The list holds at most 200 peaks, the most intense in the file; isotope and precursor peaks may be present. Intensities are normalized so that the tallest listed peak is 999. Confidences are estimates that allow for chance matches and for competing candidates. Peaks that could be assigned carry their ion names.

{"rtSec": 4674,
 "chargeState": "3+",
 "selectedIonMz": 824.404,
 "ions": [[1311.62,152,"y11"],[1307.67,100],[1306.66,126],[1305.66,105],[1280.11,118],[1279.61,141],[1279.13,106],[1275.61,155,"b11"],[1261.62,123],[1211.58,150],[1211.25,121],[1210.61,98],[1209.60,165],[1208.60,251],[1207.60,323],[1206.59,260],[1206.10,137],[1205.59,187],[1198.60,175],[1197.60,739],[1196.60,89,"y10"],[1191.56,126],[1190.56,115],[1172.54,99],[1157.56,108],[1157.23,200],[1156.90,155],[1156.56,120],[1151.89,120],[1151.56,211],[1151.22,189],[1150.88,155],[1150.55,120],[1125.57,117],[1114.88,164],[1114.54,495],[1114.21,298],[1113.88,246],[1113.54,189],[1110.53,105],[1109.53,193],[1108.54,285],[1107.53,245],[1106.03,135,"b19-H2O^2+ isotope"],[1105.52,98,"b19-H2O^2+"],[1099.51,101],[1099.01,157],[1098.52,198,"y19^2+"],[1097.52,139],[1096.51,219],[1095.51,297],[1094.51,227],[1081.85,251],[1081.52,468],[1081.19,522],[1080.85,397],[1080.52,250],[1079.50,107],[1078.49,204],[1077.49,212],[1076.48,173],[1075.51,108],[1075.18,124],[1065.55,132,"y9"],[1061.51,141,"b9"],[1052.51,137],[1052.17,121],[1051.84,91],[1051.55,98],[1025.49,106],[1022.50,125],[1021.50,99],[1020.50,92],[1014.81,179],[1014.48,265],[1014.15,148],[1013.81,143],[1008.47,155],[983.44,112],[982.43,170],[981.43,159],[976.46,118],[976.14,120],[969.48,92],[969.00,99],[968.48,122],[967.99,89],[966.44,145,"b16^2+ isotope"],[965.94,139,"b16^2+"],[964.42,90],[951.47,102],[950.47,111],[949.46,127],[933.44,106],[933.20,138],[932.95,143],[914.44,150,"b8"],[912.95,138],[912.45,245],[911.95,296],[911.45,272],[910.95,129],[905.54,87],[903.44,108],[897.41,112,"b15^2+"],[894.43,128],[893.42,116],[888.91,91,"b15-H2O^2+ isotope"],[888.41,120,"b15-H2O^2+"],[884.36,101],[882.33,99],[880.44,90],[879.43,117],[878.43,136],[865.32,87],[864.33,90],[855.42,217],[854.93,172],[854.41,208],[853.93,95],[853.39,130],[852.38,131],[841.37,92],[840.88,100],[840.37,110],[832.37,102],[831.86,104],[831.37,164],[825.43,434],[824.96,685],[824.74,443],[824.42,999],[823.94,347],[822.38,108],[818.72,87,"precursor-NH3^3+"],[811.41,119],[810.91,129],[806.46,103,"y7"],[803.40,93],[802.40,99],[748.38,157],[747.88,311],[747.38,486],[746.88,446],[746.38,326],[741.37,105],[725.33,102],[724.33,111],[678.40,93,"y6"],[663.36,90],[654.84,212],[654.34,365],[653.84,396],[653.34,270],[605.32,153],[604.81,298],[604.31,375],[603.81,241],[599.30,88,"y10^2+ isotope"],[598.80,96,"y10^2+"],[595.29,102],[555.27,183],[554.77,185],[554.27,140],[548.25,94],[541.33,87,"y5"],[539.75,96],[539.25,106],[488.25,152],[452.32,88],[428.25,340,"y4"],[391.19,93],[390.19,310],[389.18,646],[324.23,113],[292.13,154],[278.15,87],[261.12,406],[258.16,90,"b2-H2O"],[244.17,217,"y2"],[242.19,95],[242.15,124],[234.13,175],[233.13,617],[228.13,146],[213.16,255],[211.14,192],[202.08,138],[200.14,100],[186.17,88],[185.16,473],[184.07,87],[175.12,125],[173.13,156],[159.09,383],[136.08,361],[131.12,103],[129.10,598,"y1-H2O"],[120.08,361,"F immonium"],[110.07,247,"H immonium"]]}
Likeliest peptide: KFFGEFTGFVDMC(cam)VQHIPSPK (prob. 90%)
Modified residues: carbamidomethylation on C13
Bond coverage: 11 of 20
Stretches of unproven order: K1-F2, F3-G8, C13-V14, P18-S19, P20-K21
Probably co-isolated: LQQLFNHTMFILEQEEYQR/3 at m/z 823.07, with 175.12 -> y1, 242.15 -> b2, 595.29 -> y4, 724.33 -> y5, 852.38 -> y6, 981.43 -> y7, 1094.51 -> y8, 1207.60 -> y9

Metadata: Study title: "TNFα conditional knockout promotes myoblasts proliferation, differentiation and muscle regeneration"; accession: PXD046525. Sample source (organism): Mus musculus. Experimental condition: material: primary myoblasts; genotype: floxed control (Tnf flox); time: 2 days differentiation; extract: nuclear protein fraction. Digested with trypsin. Tandem mass spectra were obtained on Orbitrap Exploris 480 by means of HCD fragmentation.